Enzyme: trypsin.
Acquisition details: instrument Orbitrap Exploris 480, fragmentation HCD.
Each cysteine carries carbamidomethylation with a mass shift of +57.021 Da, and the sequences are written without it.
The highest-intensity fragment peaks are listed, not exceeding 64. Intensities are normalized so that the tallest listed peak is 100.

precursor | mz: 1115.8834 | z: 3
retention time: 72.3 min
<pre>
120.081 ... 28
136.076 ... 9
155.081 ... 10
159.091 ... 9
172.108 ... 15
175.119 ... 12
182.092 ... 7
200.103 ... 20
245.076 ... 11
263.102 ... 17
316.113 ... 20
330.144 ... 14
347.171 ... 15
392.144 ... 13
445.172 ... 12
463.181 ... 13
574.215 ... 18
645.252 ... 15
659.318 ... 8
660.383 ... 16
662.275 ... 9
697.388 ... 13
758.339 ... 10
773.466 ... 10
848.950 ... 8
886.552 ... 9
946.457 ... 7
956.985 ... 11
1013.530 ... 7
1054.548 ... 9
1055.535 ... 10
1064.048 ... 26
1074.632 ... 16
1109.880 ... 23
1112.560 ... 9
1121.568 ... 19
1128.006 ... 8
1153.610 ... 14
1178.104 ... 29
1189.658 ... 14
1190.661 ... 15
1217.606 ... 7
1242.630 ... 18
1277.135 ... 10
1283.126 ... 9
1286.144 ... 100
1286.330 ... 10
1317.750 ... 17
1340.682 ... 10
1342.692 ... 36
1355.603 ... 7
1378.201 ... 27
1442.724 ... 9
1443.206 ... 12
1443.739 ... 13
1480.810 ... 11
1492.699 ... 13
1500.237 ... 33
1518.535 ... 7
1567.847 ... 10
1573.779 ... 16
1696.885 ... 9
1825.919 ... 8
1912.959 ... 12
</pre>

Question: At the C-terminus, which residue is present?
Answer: Arginine (R)

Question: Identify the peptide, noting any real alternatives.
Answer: QAFDEAISELDTLSEESYKDSTLIMQLLR, 99%

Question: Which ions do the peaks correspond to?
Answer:
- 120.081: imm F
- 136.076: imm Y
- 172.108: a2
- 175.119: y1
- 182.092: b2-H2O
- 200.103: b2
- 245.076: DE internal
- 263.102: FD internal
- 316.113: DEA internal
- 330.144: b3-NH3
- 347.171: b3
- 392.144: FDE internal
- 445.172: b4-NH3
- 463.181: AFDE internal
- 574.215: b5-NH3
- 645.252: b6-NH3
- 660.383: y5
- 662.275: b6
- 758.339: b7-NH3
- 773.466: y6
- 848.950: y14²⁺
- 886.552: y7
- 956.985: y16²⁺
- 1013.530: y17²⁺
- 1055.535: y18-NH3²⁺
- 1064.048: y18²⁺
- 1074.632: y9
- 1109.880: p-H2O³⁺
- 1112.560: y19-H2O²⁺
- 1121.568: y19²⁺
- 1128.006: b20-NH3²⁺
- 1178.104: y20²⁺
- 1189.658: y10
- 1190.661: y10 M+1
- 1242.630: y21²⁺
- 1277.135: y22-H2O²⁺
- 1286.144: y22²⁺
- 1317.750: y11
- 1342.692: y23²⁺
- 1378.201: y24²⁺
- 1442.724: y25²⁺
- 1480.810: y12
- 1500.237: y26²⁺
- 1567.847: y13
- 1573.779: y27²⁺
- 1696.885: y14
- 1825.919: y15
- 1912.959: y16